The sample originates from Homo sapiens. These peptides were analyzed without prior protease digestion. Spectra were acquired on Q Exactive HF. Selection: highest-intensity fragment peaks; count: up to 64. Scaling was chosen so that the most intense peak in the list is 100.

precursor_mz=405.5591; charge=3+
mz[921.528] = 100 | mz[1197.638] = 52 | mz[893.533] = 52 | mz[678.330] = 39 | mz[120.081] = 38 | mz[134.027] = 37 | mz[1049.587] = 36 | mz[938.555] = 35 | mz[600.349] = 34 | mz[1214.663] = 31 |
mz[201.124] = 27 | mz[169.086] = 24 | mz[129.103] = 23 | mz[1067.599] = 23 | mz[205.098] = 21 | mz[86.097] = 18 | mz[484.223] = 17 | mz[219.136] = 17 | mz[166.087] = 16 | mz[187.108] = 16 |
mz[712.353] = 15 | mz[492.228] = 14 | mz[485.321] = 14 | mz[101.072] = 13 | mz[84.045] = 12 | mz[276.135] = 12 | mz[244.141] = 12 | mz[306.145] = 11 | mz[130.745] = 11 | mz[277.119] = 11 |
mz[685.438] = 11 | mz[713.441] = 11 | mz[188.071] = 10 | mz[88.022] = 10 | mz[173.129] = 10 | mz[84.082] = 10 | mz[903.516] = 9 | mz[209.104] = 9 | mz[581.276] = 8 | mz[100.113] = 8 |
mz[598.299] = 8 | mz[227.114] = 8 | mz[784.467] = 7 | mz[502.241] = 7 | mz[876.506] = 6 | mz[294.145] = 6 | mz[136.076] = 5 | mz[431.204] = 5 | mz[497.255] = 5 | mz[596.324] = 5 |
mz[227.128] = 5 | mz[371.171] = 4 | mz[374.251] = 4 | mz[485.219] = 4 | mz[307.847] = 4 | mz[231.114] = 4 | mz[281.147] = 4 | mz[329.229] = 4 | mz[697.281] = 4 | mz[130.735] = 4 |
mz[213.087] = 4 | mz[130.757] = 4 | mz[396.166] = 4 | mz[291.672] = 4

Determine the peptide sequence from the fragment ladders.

The precursor has m/z 405.5591 and charge 3+, which gives a neutral mass of 1213.655 Da.

y ions in order from the C-terminus, measured from water plus a proton (19.018):
y1 166.087: +147.069 = F
y2 294.145: +128.058 = Q
y3 431.204: +137.059 = H
y4 502.241: +71.037 = A
Step from the final y ion to the whole peptide (MH+): 712.42 = an unread stretch

b fragments, read from the N-terminus, starting with one proton (1.007):
b2 244.141: +243.134 = a gap that may be D + K, or R + S (this step gives no order)
b4 485.321: +241.180 = a gap that may be K + L/I (this step gives no order)
b5 600.349: +115.028 = D
b7 784.467: +184.118 = a gap that may be A + L/I (this step gives no order)
b8 921.528: +137.061 = H
b9 1049.587: +128.059 = Q
Going from the last b ion to the whole peptide (MH+ minus water): 147.07 = F

Joining the ladders at b 600.349 and y 502.241: 113.08 = L/I

What the steps support is [243.134][241.180]DLAHQF; they leave the rest open. L = Leu or Ile.

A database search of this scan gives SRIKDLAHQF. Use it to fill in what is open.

243.134: SR, 243.133 by calculation
241.180: IK, 241.179 by calculation
Its calculated mass is 1213.657 Da, and the precursor gives 1213.655.

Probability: 99%
Annotation: imm. Q-NH3 = 84.045, imm. K-NH3 = 84.082, imm. L/I = 86.097, imm. Q = 101.072, imm. F = 120.081, y1 = 166.087, b2-NH3 = 227.114, b2 = 244.141, y2-H2O = 276.135, y2-NH3 = 277.119, b5-H2O 2+ = 291.672, y2 = 294.145, a3 = 329.229, y3 = 431.204, y4-NH3 = 485.219, b4 = 485.321, y4 = 502.241, y5-NH3 = 598.299, b5 = 600.349, b7 = 784.467, a8 = 893.533, b8-H2O = 903.516, b8 = 921.528, b9 = 1049.587, p = 1214.663